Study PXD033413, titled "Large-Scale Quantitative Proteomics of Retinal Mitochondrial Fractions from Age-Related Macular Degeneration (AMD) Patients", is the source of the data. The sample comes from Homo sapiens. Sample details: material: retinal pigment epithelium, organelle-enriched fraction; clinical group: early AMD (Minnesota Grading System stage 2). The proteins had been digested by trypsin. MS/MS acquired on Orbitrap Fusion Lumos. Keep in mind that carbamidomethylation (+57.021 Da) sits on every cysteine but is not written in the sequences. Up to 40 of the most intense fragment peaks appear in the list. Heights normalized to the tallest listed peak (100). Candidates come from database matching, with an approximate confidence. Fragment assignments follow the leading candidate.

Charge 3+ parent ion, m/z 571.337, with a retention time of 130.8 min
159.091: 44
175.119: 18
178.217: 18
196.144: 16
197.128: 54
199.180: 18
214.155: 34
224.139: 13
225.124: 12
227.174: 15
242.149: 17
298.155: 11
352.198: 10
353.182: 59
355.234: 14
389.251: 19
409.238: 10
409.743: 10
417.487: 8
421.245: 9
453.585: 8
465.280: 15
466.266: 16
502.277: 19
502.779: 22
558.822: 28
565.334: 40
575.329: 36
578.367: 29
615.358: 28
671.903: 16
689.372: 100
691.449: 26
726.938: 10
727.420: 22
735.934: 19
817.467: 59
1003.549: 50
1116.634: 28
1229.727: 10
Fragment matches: y1+ +R (175.119); y3+ +TL (389.251); y4+ +W (575.329); y5+ +N (689.372); y6+ +K (817.467); y6++ (409.238); y7+ +W (1003.549); y7++ (502.277); y8+ +L (1116.634); y8++ (558.822); y9+ +L (1229.727); y9++ (615.358); y10++ +L (671.903); y11++ +Q (735.934); b2+ +QI (242.149); y11-NH3++ (727.420); b2-H2O+ (224.139); b2-NH3+ (225.124); b3-H2O+ (352.198); b3-NH3+ (353.182); b4-H2O+ (465.280); b4-NH3+ (466.266); b5-H2O+ (578.367); b6-H2O+ (691.449); a2+ (214.155); prec-H2O+++ (565.334); internal LL-CO (199.180); internal LL (227.174); internal IQL (355.234); immonium W (159.091); y6++ isotope (409.743); y7++ isotope (502.779)
Suggested sequence: QIQLLLWKNWTLR
Estimated confidence: 99%
Elemental formula: C82H130N22O18 | Bonds covered: 10 of 12 | Protein match: Retinal-specific phospholipid-transporting ATPase ABCA4 (ABCA4, P78363) | Residues: 6-18 | Protein's organism: Homo sapiens | Stretches of unproven order: Q1-I2, T11-L12